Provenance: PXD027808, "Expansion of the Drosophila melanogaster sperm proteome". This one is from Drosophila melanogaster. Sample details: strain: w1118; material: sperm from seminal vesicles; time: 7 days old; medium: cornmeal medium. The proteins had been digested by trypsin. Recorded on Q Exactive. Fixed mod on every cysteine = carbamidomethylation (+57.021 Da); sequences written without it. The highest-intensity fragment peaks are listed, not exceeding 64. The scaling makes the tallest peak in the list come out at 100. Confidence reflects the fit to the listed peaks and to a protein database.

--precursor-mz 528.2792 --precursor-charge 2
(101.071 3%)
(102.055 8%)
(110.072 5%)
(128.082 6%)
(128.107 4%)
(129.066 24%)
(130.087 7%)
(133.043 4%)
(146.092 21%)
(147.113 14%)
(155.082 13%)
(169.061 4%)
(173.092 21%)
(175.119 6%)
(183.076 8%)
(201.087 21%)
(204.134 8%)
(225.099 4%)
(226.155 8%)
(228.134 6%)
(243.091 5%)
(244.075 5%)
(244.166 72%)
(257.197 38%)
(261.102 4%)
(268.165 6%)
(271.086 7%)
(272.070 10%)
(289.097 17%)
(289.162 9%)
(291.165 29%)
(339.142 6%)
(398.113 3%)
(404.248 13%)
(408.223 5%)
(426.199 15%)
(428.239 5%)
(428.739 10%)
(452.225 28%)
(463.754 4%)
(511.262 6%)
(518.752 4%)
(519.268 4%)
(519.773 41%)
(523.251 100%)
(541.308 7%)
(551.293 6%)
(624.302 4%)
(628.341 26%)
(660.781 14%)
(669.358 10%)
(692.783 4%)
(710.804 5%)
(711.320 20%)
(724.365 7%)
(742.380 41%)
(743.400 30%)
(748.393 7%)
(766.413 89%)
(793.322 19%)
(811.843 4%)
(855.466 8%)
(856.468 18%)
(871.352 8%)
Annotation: 147.11 -> y1+; 204.13 -> y2+; 291.17 -> y3+; 404.25 -> y4+; 541.31 -> y5+; 628.34 -> y6+; 742.38 -> y7+; 855.47 -> y8+; 428.24 -> y8++; 463.75 -> y9++; 201.09 -> b2+; 130.09 -> y1-NH3+; 724.37 -> y7-H2O+; 183.08 -> b2-H2O+; 102.06 -> a1+; 173.09 -> a2+; 519.27 -> precursor-H2O++; 339.14 -> internal NSH; 452.23 -> internal INSH; 110.07 -> H immonium
Match: EAINSHLSGK
Confidence: 0.99
Lower-ranked matches: none in contention
Mods: none
Calculated monoisotopic mass: 1054.5407 Da
Backbone bonds with an ion: 9 of 9
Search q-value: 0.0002
Precursor neutral mass: 1054.544 Da
Residues whose order the peaks leave open: none